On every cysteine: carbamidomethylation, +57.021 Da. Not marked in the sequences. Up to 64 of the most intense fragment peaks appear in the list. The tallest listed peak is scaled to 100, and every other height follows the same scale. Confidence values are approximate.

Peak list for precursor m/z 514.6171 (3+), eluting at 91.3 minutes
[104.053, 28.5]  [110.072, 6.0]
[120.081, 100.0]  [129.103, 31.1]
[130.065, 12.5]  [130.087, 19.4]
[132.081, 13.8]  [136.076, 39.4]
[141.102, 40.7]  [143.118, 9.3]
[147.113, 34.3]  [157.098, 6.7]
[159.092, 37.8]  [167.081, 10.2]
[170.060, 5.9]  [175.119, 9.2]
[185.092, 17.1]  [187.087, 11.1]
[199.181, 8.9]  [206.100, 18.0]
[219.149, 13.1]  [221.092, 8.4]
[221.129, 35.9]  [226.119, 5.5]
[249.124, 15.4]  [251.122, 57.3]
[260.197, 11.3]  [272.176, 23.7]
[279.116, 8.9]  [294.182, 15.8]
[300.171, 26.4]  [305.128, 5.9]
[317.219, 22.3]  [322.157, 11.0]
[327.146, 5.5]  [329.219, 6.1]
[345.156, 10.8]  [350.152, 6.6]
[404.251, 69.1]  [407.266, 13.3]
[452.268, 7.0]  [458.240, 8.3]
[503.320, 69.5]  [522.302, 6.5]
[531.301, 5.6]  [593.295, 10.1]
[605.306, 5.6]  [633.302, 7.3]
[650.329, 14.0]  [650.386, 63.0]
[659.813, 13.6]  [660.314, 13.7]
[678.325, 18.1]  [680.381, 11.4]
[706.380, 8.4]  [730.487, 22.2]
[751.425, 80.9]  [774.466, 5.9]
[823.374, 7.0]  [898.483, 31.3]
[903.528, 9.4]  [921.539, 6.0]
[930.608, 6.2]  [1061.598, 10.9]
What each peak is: 147.113 [y1] | 260.197 [y2] | 317.219 [y3] | 404.251 [y4] | 503.320 [y5] | 650.386 [y6] | 921.539 [y9] | 300.171 [b2] | 678.325 [b6] | 129.103 [y1-H2O] | 130.087 [y1-NH3] | 903.528 [y9-H2O] | 452.268 [y9-H2O++] | 1061.598 [y11-H2O] | 531.301 [y11-H2O++] | 660.314 [b6-H2O] | 272.176 [a2] | 650.329 [a6] | 221.092 [internal YG] | 221.129 [internal TF-CO] | 249.124 [internal TF] | 120.081 [imm. F] | 136.076 [imm. Y] | 159.092 [imm. W]
Best match: IWYGTGLTFVSGLK 0.99
Modifications: none; Molecular formula: C75H112N16O19; Theoretical neutral mass: 1540.8290 Da; Share of listed intensity explained: 54%; Organism: Homo sapiens; Neutral mass: 1540.829 Da
Probably co-isolated: MFASWLFK, 2+, precursor 515.27. Ions: 279.116 [b2] | 294.182 [y2] | 350.152 [b3] | 407.266 [y3] | 680.381 [y5] | 898.483 [y7]

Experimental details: Sample: Homo sapiens. Sample details: material: kidney tissue; method: LC-MS/MS, Q Exactive HF. Protease: trypsin. Fragmentation was done with HCD.